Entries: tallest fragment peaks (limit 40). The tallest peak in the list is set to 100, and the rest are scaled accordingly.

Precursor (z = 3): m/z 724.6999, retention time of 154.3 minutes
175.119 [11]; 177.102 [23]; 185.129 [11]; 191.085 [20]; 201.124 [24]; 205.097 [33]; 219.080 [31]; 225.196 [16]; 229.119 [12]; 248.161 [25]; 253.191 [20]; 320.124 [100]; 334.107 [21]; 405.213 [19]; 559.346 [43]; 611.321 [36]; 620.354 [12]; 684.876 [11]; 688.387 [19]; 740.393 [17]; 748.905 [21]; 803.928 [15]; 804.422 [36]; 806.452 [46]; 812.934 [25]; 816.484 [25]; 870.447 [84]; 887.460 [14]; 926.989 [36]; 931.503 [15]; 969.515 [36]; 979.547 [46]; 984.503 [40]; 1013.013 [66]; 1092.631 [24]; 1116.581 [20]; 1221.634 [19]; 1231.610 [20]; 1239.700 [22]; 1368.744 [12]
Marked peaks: 177.102 a2; 201.124 DL-CO internal; 205.097 b2; 229.119 DL internal; 248.161 y2; 320.124 b3; 559.346 y5; 620.354 y10^2; 684.876 y11^2; 688.387 y6; 740.393 y12-NH3^2; 748.905 y12^2; 803.928 y13-H2O^2; 804.422 y13-NH3^2; 812.934 y13^2; 816.484 y7; 870.447 y14^2; 926.989 y15^2; 979.547 y8; 984.503 y16^2; 1013.013 y17^2; 1092.631 y9; 1239.700 y10; 1368.744 y11
Peptide matches:
* FGDLDQQEFIYKEPTLTK (confidence 0.99)
PTMs: none
Calculated monoisotopic mass: 2171.0787 Da
Error: -0.4 ppm
Share of listed intensity explained: 69%
Bonds covered: 14 of 17
Source protein: LD20667p (Zir, Q9VPI9)
Position in protein: 1781-1798
Organism: Drosophila melanogaster
Residues the ladder does not order: P14-L16, T17-K18

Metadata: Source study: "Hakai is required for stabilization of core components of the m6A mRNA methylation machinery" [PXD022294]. The sample comes from Drosophila melanogaster. The sample: strain: S2R+; material: cells; genotype: control knockdown (lacZ dsRNA). Proteins were proteolysed with trypsin. Instrument = Q Exactive Plus; fragmentation = HCD.